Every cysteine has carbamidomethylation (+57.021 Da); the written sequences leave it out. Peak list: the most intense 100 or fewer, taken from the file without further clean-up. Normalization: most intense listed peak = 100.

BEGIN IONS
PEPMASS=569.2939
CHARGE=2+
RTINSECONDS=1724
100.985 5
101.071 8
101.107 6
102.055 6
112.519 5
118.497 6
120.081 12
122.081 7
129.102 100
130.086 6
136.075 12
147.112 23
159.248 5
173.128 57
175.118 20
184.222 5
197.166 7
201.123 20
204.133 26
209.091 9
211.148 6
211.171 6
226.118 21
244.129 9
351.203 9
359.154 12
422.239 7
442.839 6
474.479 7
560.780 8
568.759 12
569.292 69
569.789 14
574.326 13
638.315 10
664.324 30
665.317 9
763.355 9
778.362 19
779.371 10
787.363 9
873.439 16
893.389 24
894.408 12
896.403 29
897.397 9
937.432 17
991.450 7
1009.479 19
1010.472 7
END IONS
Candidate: KLEESEAFGK (prob. 0.99)
Calculated mass: 1136.5714 Da
Share of listed intensity explained: 44%
Neutral mass: 1136.573 Da
Order taken from the database: S5-E6
Explained peaks: 101.107 (a1), 102.055 (immonium E), 120.081 (immonium F), 129.102 (y1-H2O), 130.086 (y1-NH3), 147.112 (y1), 204.133 (y2), 351.203 (y3), 422.239 (y4), 560.780 (precursor-NH3++), 569.292 (precursor++), 569.789 (precursor++ iso1), 638.315 (y6), 896.403 (y8), 1009.479 (y9)
Probably co-isolated: DKDNPNMFR (2+, m/z 568.76): 175.118 (y1), 244.129 (b2), 359.154 (b3), 664.324 (y5), 778.362 (y6), 893.389 (y7)

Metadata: The sample originates from Marchantia polymorpha. Conditions of this sample: run type: fraction series; material: thallus with rhizoids; pooled conditions: Tak-1, Tak-2, Mpfer-1, Mpmri-1; extract: strong cation exchange fractionation; fraction: SCX fraction 6. The protease used was trypsin. Run on Q Exactive Plus, fragmented with HCD.